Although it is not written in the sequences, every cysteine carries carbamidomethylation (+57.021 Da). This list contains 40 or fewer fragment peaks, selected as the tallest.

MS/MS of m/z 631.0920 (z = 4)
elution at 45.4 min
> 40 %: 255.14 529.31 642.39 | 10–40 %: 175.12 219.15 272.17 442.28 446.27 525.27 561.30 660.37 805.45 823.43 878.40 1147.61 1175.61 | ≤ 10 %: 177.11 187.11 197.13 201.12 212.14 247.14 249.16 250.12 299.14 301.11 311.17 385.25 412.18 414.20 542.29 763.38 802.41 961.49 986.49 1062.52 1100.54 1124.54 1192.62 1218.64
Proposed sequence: VSFARPSSETIKDANLYISGLPR
Estimated confidence: 0.98
Other contenders: none found
Calculated mass: 2520.3336 Da
Precursor mass error: +2.1 ppm
Explained intensity: 61%
Cleavages seen: 12 of 22
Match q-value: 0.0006
Neutral mass: 2520.339 Da
Labelled peaks: y1 (175.12) | b2 (187.11) | int(IS) (201.12) | y2-NH3 (255.14) | y2 (272.17) | int(DAN) (301.11) | y3 (385.25) | int(DANL) (414.20) | y4 (442.28) | y5 (529.31) | y6 (642.39) | b15^2+ (802.41) | y7 (805.45) | b10 (1062.52) | a11 (1147.61) | b11 (1175.61) | y11 (1218.64)

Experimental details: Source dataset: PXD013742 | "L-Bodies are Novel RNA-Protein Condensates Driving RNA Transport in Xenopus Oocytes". In terms of species, the sample is from Xenopus laevis. Sample conditions: material: oocyte lysate, cross-linked, size-exclusion void-volume fractions; time: stage II oocyte. Digestion enzyme: trypsin. Acquired on Q Exactive.